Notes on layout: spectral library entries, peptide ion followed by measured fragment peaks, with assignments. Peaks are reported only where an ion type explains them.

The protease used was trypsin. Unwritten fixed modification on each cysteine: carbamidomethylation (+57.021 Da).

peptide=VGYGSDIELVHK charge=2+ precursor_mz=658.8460
284.175 100 y2
383.233 45 y3
490.254 25 y9-H2O^2+
625.359 45 y5
738.455 64 y6
853.472 57 y7
916.430 34 b9-H2O
940.504 34 y8
979.518 59 y9-H2O
997.539 90 y9
Probability correct: 0.99